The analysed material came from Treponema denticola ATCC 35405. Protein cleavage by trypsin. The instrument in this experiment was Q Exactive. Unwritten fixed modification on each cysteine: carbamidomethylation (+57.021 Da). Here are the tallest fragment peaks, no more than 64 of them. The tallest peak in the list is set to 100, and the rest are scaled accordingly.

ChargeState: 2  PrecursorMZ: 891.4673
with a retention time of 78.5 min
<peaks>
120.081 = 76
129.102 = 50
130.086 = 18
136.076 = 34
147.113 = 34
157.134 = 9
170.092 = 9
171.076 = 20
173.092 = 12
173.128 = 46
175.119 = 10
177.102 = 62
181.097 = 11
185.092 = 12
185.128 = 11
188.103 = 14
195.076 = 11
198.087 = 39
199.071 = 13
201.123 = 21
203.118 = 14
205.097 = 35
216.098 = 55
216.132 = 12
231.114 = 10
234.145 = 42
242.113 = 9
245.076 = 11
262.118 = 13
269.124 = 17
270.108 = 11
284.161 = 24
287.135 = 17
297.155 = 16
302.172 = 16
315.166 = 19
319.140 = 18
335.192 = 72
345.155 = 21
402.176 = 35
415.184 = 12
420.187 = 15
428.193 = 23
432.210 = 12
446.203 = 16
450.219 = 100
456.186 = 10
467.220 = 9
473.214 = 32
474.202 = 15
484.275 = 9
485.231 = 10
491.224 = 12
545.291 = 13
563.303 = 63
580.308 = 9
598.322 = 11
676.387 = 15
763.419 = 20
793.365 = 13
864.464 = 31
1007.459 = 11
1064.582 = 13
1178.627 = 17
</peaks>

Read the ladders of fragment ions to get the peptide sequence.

Given a precursor m/z of 891.4673 and a charge of 2+, the neutral mass equals 1780.920 Da.

y-ion ladder, read starting at the C-terminus, from H2O plus a proton (19.018):
y1 147.113: +128.095 = K
y2 234.145: +87.032 = S
y3 335.192: +101.047 = T
y4 450.219: +115.027 = D
y5 563.303: +113.084 = L/I
y6 676.387: +113.084 = L/I
y7 763.419: +87.032 = S
y8 864.464: +101.045 = T
y10 1064.582: +200.118 = tentatively L/I + S, or T + V, order unknown
y11 1178.627: +114.045 = N
Between the last y ion and the whole peptide (MH+): 603.30 = a gap of unknown composition

b series, N-terminal residue first, counted from a proton (1.007):
b2 205.097: +204.090 = tentatively F + G, order unknown
b3 319.140: +114.043 = N
b4 420.187: +101.047 = T
b5 491.224: +71.037 = A

From b 491.224, y 1178.627 and the neutral mass: 113.08 = L/I

Sequence with mass gaps: [gap 204.090]NTALN[gap 200.118]TSLLDTSK. L stands for leucine or isoleucine, which have the same mass.

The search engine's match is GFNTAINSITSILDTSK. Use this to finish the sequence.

The gap of 204.090 is GF, calculated 204.090.
The gap of 200.118 is SI, calculated 200.116.
Its calculated mass is 1780.921 Da, and the precursor gives 1780.920.

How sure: high
Ions assigned:
120.081	F immonium
129.102	y1-18
130.086	y1-17
147.113	y1
157.134	int AI-28
173.092	int TA
173.128	int SI-28
177.102	a2
185.128	int AI
188.103	int NT-28
198.087	int NT-18
201.123	int SI
205.097	b2
216.098	int NT
216.132	y2-18
234.145	y2
262.118	int FN
269.124	int NTA-18
284.161	int SIT-18
287.135	int NTA
297.155	int INS-18
302.172	int SIT
315.166	int INS
319.140	b3
335.192	y3
402.176	b4-18
420.187	b4
432.210	y4-18
450.219	y4
473.214	b5-18
474.202	b5-17
491.224	b5
545.291	y5-18
563.303	y5
676.387	y6
763.419	y7
864.464	y8
1064.582	y10
1178.627	y11